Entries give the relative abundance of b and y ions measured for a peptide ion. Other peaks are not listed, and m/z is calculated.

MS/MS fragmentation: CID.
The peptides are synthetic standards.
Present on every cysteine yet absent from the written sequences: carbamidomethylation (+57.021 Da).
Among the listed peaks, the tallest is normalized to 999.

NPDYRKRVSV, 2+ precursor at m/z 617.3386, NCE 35
387.698 20 b6(2+)
454.277 999 y7(2+)
460.288 20 y4
465.749 30 b7(2+)
511.791 330 y8(2+)
515.283 10 b8(2+)
558.799 40 b9(2+)
560.317 50 y9(2+)
588.383 40 y5

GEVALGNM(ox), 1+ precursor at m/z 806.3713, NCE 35
280.096 140 y2
286.140 110 b3
337.118 460 y3
357.177 130 b4
450.202 999 y4
470.261 490 b5
521.239 819 y5
527.282 240 b6
620.307 450 y6
641.325 350 b7

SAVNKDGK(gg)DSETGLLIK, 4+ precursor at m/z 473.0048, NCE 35
147.113 20 y1
159.076 110 b2
187.144 20 y3(2+)
243.686 30 y4(2+)
258.145 40 b3
260.197 60 y2
272.197 50 y5(2+)
308.158 60 b6(2+)
322.721 190 y6(2+)
372.188 20 b4
373.281 280 y3
387.242 20 y7(2+)
406.563 160 y10(3+)
415.862 290 b11(3+)
425.570 30 y11(3+)
430.758 40 y8(2+)
449.544 190 b12(3+)
457.738 80 b8(2+)
463.912 999 y12(3+)
486.365 130 y4
488.271 10 y9(2+)
500.283 80 b5
506.246 130 b14(3+)
515.252 50 b9(2+)
543.386 350 y5
544.625 260 y14(3+)
558.768 30 b10(2+)
577.648 869 y15(3+)
581.635 50 b16(3+)
601.327 70 y16(3+)
609.340 20 y10(2+)
615.310 40 b6
623.289 330 b11(2+)
637.851 110 y11(2+)
644.434 210 y6
673.813 50 b12(2+)
702.323 160 b13(2+)
758.866 60 b14(2+)
759.412 80 y13(2+)
815.408 30 b15(2+)
816.434 20 y14(2+)

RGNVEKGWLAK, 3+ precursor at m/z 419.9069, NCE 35
147.113 160 y1
214.130 20 b2
218.150 290 y2
259.160 20 y4(2+)
278.646 30 b5(2+)
287.671 40 y5(2+)
328.173 80 b3
331.234 360 y3
342.693 599 b6(2+)
351.719 80 y6(2+)
371.204 220 b7(2+)
427.241 120 b4
464.243 290 b8(2+)
517.313 230 y4
520.785 709 b9(2+)
522.795 519 y9(2+)
551.306 70 y10(2+)
556.284 779 b5
574.335 999 y5
684.379 90 b6
702.430 50 y6
741.400 30 b7
927.480 10 b8

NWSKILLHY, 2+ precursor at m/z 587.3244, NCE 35
182.081 26 y1
273.158 333 y4(2+)
301.130 307 b2
319.140 256 y2
388.162 51 b3
432.224 154 y3
437.263 51 y7(2+)
496.787 999 b8(2+)
530.303 154 y8(2+)
545.308 179 y4
629.341 77 b5
658.392 230 y5
742.425 128 b6
786.487 102 y6
855.509 307 b7
873.519 666 y7
992.568 102 b8

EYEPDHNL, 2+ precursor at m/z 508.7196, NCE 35
246.145 25 y2
293.113 37 b2
298.145 125 y5(2+)
362.667 50 y6(2+)
422.156 62 b3
443.172 125 b7(2+)
444.198 37 y7(2+)
498.231 37 y4
595.283 999 y5
724.326 87 y6
771.294 25 b6
887.389 12 y7

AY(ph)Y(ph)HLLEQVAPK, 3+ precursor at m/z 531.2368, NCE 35
207.639 20 y4(2+)
244.166 529 y2
271.668 80 y5(2+)
315.074 360 b2
336.190 20 y6(2+)
348.085 300 b4(2+)
392.732 70 y7(2+)
404.627 440 b5(2+)
414.271 240 y4
449.274 160 y8(2+)
461.169 519 b6(2+)
517.803 180 y9(2+)
525.690 999 b7(2+)
542.330 270 y5
558.104 50 b3
589.720 420 b8(2+)
639.318 589 y10(2+)
671.372 829 y6
674.772 290 b10(2+)
695.163 500 b4
723.299 100 b11(2+)
760.833 579 y11(2+)
784.456 470 y7
808.247 270 b5
897.540 110 y8
921.331 120 b6
1034.599 40 y9
1050.373 80 b7
1178.432 50 b8
1277.500 30 b9
1348.537 20 b10

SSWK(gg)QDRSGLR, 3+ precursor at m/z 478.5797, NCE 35
175.119 75 y1
294.682 134 y5(2+)
345.224 15 y3
352.196 149 y6(2+)
416.225 343 y7(2+)
432.257 119 y4
501.741 30 b7(2+)
537.294 686 y8(2+)
573.768 30 b9(2+)
588.358 30 y5
603.289 60 b4
630.310 999 b10(2+)
673.850 119 y10(2+)
731.347 15 b5
846.374 15 b6

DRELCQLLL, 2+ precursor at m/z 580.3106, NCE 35
245.186 50 y2
401.178 10 b3
458.221 260 b7(2+)
486.329 20 y4
514.262 999 b4
646.359 20 y5
674.293 20 b5
802.351 30 b6
915.435 170 b7
1028.519 30 b8

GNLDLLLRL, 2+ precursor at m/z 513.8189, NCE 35
172.072 20 b2
285.156 20 b3
288.203 110 y2
400.183 50 b4
401.287 190 y3
428.287 40 y7(2+)
448.272 999 b8(2+)
485.308 100 y8(2+)
626.351 70 b6
627.455 70 y5
739.435 60 b7
742.482 100 y6
855.566 30 y7
895.536 170 b8

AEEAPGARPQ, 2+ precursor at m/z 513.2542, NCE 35
201.087 240 b2
244.129 70 y2
330.130 100 b3
400.230 160 y3
401.167 569 b4
413.214 90 y8(2+)
471.267 40 y4
498.219 30 b5
528.289 30 y5
555.241 10 b6
625.342 999 y6
626.278 360 b7
696.379 100 y7
782.379 110 b8
825.421 100 y8

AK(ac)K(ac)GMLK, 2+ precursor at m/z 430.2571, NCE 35
147.113 80 y1
224.633 90 y4(2+)
242.150 290 b2
260.197 90 y2
391.237 30 y3
394.739 220 y6(2+)
412.255 190 b3
448.259 280 y4
469.277 10 b4
600.317 100 b5
618.364 999 y5
713.401 170 b6
788.470 20 y6